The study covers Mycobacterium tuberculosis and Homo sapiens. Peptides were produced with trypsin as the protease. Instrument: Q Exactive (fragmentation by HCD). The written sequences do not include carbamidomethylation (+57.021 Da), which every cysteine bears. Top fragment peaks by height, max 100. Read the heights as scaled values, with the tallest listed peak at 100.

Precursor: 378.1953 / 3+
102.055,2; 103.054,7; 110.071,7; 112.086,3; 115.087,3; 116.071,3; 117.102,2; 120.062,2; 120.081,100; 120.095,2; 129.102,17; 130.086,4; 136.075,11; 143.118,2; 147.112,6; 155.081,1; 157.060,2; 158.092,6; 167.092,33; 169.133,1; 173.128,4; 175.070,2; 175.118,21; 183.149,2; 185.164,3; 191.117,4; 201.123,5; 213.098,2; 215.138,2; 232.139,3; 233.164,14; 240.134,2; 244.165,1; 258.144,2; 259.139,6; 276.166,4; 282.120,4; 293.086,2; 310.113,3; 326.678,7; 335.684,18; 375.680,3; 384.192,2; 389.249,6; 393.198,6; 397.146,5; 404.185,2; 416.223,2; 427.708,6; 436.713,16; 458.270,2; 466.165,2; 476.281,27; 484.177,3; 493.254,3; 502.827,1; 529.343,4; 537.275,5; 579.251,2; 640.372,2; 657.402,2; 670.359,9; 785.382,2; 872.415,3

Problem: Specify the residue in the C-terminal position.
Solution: Lysine [K].

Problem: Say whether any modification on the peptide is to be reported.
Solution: No, nothing to report.

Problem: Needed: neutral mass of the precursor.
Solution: Applying (m/z − 1.00728) × 3 yields 1131.564 Da.

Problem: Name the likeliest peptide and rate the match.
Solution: LFSGPNAANNK
How sure: very strong, 99%
Competing matches: none in contention

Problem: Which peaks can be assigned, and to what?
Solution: y1 = 147.11 | y5^2 = 259.14 | y8 = 785.38 | y8^2 = 393.20 | y9^2 = 436.71 | b9 = 872.42 | y1-H2O = 129.10 | y1-NH3 = 130.09 | y9-H2O^2 = 427.71 | a2 = 233.16 | imm(F) = 120.08

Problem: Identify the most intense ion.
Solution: The peak at m/z 120.081 is the ion imm(F), which here means the immonium ion of phenylalanine.

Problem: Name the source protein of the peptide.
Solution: Spermatid perinuclear RNA-binding protein (STRBP, Q96SI9, Homo sapiens), residues 574 to 584.

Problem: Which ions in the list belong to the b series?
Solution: b9.

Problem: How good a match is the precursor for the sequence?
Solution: With a calculated m/z of 378.1964, the error comes to -2.8 ppm.